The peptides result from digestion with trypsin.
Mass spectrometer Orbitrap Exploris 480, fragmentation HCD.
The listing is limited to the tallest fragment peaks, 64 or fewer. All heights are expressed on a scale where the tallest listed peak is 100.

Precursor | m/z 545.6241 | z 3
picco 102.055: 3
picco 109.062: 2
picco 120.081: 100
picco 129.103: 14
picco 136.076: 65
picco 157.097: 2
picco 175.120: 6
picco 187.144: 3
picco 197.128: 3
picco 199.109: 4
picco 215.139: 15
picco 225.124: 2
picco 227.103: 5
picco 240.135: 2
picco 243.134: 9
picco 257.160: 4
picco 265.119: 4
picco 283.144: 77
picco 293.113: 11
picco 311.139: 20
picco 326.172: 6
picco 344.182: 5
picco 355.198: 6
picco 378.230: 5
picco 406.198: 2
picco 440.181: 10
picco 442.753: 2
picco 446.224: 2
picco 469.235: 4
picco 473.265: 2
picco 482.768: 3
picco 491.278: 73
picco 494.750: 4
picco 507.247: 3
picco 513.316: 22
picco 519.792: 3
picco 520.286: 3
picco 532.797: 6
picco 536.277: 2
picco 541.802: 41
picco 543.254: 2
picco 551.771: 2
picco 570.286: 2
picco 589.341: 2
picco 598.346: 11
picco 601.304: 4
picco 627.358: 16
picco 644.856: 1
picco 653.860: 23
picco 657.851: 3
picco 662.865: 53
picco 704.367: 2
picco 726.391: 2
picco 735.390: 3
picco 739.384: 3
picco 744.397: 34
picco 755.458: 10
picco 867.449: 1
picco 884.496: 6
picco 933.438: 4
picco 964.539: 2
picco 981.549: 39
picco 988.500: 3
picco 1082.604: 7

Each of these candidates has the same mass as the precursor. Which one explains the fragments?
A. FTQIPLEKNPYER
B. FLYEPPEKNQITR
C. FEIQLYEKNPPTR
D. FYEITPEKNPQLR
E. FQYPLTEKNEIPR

Result: D, FYEITPEKNPQLR.

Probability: 99%
Peak assignments: y_1 = 175.120, y_4 = 513.316, y_4^2+ = 257.160, y_5 = 627.358, y_6 = 755.458, y_6^2+ = 378.230, y_7 = 884.496, y_7^2+ = 442.753, y_8 = 981.549, y_8^2+ = 491.278, y_9 = 1082.604, y_9^2+ = 541.802, y_10^2+ = 598.346, y_11^2+ = 662.865, y_12^2+ = 744.397, b_2 = 311.139, b_3 = 440.181, y_8-NH3^2+ = 482.768, y_9-H2O^2+ = 532.797, y_10-H2O^2+ = 589.341, y_11-H2O^2+ = 653.860, y_12-H2O^2+ = 735.390, b_10-H2O^2+ = 601.304, a_2 = 283.144, internal-IT-CO = 187.144, internal-IT-H2O = 197.128, internal-TP = 199.109, internal-IT = 215.139, internal-EI-H2O = 225.124, internal-PE = 227.103, internal-EI = 243.134, internal-YE-CO = 265.119, internal-YE = 293.113, internal-EIT-H2O = 326.172, internal-EIT = 344.182, internal-PEK = 355.198, internal-YEI = 406.198, internal-YEIT = 507.247, E immonium = 102.055, F immonium = 120.081, Y immonium = 136.076